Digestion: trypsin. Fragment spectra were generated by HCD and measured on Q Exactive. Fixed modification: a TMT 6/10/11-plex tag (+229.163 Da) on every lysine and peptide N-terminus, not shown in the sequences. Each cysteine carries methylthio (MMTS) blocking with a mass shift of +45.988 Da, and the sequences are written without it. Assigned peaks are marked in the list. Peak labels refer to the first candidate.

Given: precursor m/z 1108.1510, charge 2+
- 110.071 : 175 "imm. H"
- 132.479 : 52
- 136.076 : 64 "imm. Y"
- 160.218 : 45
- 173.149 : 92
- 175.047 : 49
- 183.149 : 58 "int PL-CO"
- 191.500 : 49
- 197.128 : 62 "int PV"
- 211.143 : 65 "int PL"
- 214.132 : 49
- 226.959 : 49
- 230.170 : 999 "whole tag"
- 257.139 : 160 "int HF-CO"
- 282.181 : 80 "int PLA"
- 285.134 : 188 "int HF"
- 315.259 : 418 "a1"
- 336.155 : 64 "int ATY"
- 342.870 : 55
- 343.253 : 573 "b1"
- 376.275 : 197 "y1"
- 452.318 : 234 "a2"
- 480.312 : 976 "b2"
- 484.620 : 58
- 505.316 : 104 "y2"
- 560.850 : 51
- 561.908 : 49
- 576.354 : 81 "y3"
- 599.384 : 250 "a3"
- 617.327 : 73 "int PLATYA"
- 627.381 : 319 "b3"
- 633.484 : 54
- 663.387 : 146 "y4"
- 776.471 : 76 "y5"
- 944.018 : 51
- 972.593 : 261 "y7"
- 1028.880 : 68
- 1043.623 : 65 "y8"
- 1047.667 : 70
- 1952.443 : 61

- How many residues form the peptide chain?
  The peptide has 16 residues.

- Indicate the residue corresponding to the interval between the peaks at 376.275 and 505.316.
  Delta = 129.041; match: glutamate (E) (residue mass 129.043).

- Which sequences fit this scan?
  * IHFPLATYAPVISAEK (0.99)

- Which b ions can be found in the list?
  b1, b2 and b3.

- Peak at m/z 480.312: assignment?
  For m/z 480.312, the assignment is b2: the first 2 residues (IH), charge 1+.

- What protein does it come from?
  THAP-type domain-containing protein (G1TBT0), residues 308 to 323; it is shared, with other genes numbering 9.

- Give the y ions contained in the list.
  y1, y2, y3, y4, y5, y7 and y8.